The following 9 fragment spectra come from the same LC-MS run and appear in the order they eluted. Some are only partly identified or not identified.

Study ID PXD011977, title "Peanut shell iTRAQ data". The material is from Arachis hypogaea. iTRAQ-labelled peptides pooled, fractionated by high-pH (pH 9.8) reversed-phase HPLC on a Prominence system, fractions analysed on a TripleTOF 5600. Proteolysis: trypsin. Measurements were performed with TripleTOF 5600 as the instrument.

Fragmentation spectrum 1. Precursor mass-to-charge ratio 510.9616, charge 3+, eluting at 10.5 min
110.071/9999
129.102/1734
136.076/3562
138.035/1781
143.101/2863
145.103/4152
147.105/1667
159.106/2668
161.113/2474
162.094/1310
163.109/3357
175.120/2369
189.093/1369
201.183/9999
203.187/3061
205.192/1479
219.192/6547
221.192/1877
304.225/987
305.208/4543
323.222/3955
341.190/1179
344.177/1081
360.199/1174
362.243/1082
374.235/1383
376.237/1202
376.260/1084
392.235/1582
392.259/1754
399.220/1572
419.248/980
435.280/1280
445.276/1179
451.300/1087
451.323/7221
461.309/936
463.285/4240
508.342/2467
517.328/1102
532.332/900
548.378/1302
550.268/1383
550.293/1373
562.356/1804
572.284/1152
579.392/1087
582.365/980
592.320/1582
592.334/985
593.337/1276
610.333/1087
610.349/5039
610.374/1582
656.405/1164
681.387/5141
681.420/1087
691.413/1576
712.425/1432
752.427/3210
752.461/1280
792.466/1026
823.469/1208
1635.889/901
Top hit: (itraq8)-SAFAAAEQK(itraq8)
Estimated probability: 99%
Peaks accounted for: [(451.323, "y1"), (681.387, "b4"), (610.349, "b3"), (463.285, "b2"), (752.427, "b5"), (562.356, "y2-NH3"), (435.280, "a2"), (823.469, "b6"), (445.276, "b2-H2O"), (592.334, "b3-H2O"), (582.365, "a3")]

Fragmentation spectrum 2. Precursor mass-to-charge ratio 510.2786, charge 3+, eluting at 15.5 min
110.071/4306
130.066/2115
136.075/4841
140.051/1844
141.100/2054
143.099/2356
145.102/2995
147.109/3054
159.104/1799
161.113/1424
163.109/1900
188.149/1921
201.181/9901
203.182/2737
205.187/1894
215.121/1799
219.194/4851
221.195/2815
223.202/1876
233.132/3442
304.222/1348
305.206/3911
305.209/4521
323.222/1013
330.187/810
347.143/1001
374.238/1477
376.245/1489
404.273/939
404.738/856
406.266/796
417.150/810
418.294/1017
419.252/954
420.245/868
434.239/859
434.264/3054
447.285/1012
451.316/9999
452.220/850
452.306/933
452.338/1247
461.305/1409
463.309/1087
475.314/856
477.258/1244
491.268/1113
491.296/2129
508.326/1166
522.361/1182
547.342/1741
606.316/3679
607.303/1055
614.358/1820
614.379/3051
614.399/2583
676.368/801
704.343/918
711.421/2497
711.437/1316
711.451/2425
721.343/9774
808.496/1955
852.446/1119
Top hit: (itraq8)-WDDPPYK(itraq8)
Estimated probability: 99%
Peaks accounted for: [(451.316, "y1"), (721.343, "b3"), (136.075, "immonium Y"), (305.209, "intact tag"), (606.316, "b2"), (614.379, "y2"), (491.296, "b1"), (711.437, "y3")]

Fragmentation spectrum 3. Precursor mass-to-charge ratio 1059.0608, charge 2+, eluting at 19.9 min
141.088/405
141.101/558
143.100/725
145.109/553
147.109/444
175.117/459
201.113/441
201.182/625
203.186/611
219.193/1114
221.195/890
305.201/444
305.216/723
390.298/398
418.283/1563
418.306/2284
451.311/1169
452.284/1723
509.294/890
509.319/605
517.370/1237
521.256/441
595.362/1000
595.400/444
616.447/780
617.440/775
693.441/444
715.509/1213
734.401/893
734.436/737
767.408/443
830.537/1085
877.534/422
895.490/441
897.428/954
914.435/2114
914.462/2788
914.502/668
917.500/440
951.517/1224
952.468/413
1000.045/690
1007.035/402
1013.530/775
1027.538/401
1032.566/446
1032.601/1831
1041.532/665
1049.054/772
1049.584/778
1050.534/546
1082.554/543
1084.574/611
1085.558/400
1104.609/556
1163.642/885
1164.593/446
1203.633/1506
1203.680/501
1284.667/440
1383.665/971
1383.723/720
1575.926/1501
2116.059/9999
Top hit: (itraq8)-FGPQPAMAVPPAQQMSR
Estimated probability: 99%
Peaks accounted for: [(914.462, "y8"), (452.284, "b1"), (1203.633, "b9"), (1383.665, "y13"), (897.428, "y8-NH3"), (734.401, "b4"), (509.294, "b2"), (1013.530, "y9"), (1084.574, "y10"), (1050.534, "precursor-NH3++"), (175.117, "y1"), (521.256, "y4")]

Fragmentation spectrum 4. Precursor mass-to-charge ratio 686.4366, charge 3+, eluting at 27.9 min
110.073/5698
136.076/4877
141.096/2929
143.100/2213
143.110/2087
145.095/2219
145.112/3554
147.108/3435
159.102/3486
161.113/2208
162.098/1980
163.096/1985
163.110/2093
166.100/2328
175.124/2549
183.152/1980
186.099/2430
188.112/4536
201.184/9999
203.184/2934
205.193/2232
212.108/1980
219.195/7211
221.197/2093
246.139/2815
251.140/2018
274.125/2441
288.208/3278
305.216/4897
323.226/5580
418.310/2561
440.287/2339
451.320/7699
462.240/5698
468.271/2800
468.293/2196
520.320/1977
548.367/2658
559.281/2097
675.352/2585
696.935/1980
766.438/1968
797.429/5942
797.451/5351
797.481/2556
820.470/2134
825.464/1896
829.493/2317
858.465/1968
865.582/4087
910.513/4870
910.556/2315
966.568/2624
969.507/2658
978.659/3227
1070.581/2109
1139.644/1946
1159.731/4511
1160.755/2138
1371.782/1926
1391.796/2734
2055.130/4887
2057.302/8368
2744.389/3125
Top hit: (itraq8)-K(itraq8)QILSIWEK(itraq8)
Estimated probability: 90%
Peaks accounted for: [(2057.302, "precursor"), (451.320, "y1"), (305.216, "intact tag"), (865.582, "b2"), (978.659, "b3"), (966.568, "y5"), (1160.755, "b5-H2O"), (766.438, "y3")]

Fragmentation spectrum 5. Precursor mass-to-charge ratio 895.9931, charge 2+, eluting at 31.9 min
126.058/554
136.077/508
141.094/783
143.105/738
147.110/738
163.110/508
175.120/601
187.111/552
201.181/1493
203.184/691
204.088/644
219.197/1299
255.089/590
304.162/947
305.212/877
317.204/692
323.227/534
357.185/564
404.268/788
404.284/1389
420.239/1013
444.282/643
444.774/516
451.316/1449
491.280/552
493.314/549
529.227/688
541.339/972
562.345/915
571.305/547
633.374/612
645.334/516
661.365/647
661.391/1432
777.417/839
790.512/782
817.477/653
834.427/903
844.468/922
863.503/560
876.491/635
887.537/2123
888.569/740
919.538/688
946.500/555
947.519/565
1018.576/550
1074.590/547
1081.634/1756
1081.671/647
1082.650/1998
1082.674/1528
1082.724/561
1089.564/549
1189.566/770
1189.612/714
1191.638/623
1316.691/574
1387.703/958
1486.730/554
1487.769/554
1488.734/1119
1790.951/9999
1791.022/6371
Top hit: (itraq8)-VANLDVELTVEER
Estimated probability: 90%
Peaks accounted for: [(404.284, "b1"), (1387.703, "y12"), (304.162, "y2"), (817.477, "b5"), (175.120, "y1"), (1316.691, "y11"), (1089.564, "y9")]

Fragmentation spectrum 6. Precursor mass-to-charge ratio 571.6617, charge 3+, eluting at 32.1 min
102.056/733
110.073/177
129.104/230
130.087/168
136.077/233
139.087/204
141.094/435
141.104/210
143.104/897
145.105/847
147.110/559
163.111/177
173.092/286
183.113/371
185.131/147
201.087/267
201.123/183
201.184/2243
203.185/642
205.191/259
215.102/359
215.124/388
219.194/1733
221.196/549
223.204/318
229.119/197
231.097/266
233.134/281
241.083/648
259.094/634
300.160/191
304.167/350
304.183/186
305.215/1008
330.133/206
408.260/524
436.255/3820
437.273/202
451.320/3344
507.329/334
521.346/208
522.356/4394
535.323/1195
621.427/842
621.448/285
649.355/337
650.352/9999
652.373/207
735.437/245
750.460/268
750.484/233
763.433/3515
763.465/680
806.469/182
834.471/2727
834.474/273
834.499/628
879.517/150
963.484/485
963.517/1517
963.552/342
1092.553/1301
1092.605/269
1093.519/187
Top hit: (itraq8)-MVDLAEEVAK(itraq8)
Estimated probability: 99%
Peaks accounted for: [(650.352, "b3"), (522.356, "y2"), (436.255, "b1"), (763.433, "b4"), (451.320, "y1"), (834.471, "b5"), (963.517, "b6"), (1092.553, "b7"), (535.323, "b2"), (305.215, "intact tag"), (621.427, "y3"), (102.056, "immonium E"), (241.083, "int EE-H2O"), (259.094, "int EE"), (408.260, "a1"), (215.102, "int VD"), (507.329, "a2"), (173.092, "int AE-CO"), (750.460, "y4"), (201.087, "int AE"), (231.097, "int EE-CO"), (735.437, "a4"), (330.133, "int AEE"), (229.119, "int DL"), (201.123, "int DL-CO"), (879.517, "y5"), (185.131, "int LA")]

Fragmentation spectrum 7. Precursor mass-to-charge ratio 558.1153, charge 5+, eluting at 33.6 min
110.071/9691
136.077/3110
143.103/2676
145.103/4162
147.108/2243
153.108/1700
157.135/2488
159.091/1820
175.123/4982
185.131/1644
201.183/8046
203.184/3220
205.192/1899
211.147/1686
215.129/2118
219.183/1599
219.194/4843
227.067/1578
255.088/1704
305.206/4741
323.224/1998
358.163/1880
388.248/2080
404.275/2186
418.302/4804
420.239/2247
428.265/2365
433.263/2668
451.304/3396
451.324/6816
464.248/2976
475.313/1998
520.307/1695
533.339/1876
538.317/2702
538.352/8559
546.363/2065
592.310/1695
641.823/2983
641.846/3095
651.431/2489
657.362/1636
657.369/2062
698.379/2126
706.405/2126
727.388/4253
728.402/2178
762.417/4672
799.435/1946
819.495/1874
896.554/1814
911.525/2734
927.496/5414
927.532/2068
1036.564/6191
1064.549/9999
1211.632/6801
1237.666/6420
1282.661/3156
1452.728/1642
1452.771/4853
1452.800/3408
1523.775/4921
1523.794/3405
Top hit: (itraq8)-QSHAAQHFALGALALEDALSK(itraq8)
Estimated probability: 99%
Peaks accounted for: [(1064.549, "b7"), (110.071, "immonium H"), (538.352, "y2"), (451.324, "y1"), (1211.632, "b8"), (1036.564, "a7"), (927.496, "b6"), (1452.771, "b11"), (762.417, "b12++"), (1523.794, "b12"), (1282.661, "b9"), (641.823, "b9++"), (464.248, "b6++"), (433.263, "b1"), (651.431, "y3"), (728.402, "b4"), (698.379, "b10++"), (799.435, "b5"), (358.163, "int LED"), (819.495, "y5-H2O"), (520.307, "b2"), (657.362, "b3")]

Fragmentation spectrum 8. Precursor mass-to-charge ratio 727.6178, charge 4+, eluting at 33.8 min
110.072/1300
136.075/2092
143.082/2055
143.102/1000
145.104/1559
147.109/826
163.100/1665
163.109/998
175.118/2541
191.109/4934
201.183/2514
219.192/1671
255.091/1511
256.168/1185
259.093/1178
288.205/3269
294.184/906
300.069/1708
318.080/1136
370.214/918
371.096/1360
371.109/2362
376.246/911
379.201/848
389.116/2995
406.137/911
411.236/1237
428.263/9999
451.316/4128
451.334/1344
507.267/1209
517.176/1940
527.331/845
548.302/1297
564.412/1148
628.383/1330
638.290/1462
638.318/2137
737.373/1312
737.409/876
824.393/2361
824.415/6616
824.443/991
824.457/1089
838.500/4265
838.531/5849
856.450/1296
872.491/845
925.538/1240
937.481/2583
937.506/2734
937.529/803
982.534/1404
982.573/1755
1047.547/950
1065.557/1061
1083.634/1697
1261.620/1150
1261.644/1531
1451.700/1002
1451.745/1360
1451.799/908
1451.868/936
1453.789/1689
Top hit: (itraq8)-GEGLQTIDMNQDNYMEEALK(itraq8)
Estimated probability: 60%
Peaks accounted for: [(451.316, "y1"), (136.075, "immonium Y"), (548.302, "b3"), (564.412, "y2"), (872.491, "b6-H2O")]

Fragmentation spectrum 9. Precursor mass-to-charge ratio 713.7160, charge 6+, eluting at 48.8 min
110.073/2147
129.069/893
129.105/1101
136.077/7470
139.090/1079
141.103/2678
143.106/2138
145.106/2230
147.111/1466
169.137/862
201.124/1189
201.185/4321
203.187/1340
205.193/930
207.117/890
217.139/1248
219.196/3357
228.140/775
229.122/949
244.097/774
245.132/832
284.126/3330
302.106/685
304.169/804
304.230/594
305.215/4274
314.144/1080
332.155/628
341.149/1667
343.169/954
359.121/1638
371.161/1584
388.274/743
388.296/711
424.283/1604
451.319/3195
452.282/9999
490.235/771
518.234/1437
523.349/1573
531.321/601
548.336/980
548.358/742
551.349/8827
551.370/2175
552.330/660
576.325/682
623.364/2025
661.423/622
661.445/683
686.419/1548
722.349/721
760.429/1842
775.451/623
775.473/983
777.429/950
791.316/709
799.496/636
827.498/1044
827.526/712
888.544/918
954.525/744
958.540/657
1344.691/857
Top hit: (itraq8)-FVYLMGADDINLDK(itraq8)IPADSFVVYQGHHGDK(itraq8)
Estimated probability: 90%
Peaks accounted for: [(452.282, "b1"), (551.349, "b2"), (136.077, "immonium Y"), (305.215, "intact tag"), (284.126, "int PAD"), (451.319, "y1"), (110.073, "immonium H"), (623.364, "y3"), (760.429, "y4"), (359.121, "int GADD"), (424.283, "a1"), (523.349, "a2"), (686.419, "a3"), (217.139, "int LM-CO"), (827.498, "b4"), (548.336, "y2-H2O"), (1344.691, "y9"), (245.132, "int LM"), (958.540, "b5"), (661.423, "int LDK(itraq8)")]